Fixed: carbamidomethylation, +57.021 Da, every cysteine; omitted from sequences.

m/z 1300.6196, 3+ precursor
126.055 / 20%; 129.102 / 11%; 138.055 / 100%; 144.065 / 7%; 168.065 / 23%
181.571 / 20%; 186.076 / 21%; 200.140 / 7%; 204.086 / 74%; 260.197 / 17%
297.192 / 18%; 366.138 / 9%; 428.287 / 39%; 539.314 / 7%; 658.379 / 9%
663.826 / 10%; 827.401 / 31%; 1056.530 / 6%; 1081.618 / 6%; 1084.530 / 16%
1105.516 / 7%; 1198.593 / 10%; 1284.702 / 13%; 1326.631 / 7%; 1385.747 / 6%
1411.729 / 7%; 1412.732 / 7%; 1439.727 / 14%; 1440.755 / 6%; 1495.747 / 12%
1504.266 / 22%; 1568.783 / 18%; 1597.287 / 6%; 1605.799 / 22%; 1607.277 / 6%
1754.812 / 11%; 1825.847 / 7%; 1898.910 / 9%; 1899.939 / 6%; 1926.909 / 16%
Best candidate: NQELRADGTVNQIEGEATPVN[Glycan:HexNAc2Hex3]LTEPAKL
Certainty: 0.90
Molecular formula: C161H267N39O72
Error: -1.6 ppm
Share of listed intensity explained: 82%
From protein: Apolipoprotein D (APOD, P05090)
Location: 78-105
Order taken from the database: N1-D7, G8-V10, G15-E16, P19-L22, T23-E24, P25-A26, K27-L28
Identified fragments:
  138.06 HexNAc fragment
  144.07 HexNAc fragment
  168.07 HexNAc-2H2O
  186.08 HexNAc-H2O
  200.14 int AK
  204.09 HexNAc
  260.20 y2
  297.19 int PAK
  366.14 HexHexNAc
  428.29 y4
  539.31 y5-H2O
  658.38 y6
  663.83 b12++
  827.40 b7
  1081.62 y10
  1084.53 b10
  1198.59 b11
  1326.63 b12
  1411.73 a13
  1412.73 a13 M+1
  1439.73 b13
  1504.27 Y0++
  1568.78 b14
  1605.80 Y1++
  1754.81 b16
  1825.85 b17
  1898.91 a18
  1926.91 b18

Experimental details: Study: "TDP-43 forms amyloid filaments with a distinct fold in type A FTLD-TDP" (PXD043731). Sampled organism(s): Homo sapiens. The enzyme used for digestion was chymotrypsin. Instrument: Orbitrap Eclipse; fragmentation: HCD.